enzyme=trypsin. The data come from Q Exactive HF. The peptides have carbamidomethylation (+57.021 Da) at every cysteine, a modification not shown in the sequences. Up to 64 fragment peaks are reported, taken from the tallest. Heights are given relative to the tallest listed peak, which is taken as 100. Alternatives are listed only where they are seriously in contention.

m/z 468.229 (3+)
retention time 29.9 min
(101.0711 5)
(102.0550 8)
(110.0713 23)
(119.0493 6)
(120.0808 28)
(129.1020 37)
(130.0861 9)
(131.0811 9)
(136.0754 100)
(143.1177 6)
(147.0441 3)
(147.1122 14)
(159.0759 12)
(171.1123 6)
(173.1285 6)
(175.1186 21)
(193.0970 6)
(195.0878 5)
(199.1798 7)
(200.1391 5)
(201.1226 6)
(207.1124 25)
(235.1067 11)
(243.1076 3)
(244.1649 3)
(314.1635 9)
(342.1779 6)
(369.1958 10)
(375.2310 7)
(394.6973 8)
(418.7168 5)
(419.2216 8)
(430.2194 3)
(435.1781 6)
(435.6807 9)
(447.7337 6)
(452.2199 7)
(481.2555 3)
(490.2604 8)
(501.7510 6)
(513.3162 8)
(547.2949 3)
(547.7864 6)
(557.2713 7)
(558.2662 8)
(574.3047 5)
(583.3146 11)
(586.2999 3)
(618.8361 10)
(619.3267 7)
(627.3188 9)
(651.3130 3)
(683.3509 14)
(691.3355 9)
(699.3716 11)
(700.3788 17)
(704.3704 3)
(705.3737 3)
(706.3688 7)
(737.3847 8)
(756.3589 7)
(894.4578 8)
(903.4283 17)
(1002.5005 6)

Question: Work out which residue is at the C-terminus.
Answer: That is arginine (R).

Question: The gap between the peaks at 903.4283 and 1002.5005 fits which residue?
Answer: A gap of 99.0722 fits valine (V), residue mass 99.0684.

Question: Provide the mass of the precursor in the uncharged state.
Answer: With 1.00728 as the proton mass, (m/z − 1.00728) × 3 = 1401.665 Da.

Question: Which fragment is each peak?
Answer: Q immonium 101.0711; E immonium 102.0550; H immonium 110.0713; F immonium 120.0808; a2 131.0811; b2 159.0759; y1 175.1186; y5^2 314.1635; int NQV 342.1779; y3 375.2310; y7^2 452.2199; y4 490.2604; y8^2 501.7510; y9-17^2 557.2713; y5 627.3188; y11^2 651.3130; y6 756.3589; y7 903.4283; y8 1002.5005

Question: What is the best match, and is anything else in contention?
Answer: TGNQVFEHDSLR
How sure: 99%
Lower-ranked matches: none in contention

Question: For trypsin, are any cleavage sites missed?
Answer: None present.

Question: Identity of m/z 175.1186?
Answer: The peak at m/z 175.1186 is assigned to y1, which represents the last residue (R), charge 1+.

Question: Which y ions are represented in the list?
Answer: y1, y3, y4, y5, y6, y7, y8 and y11.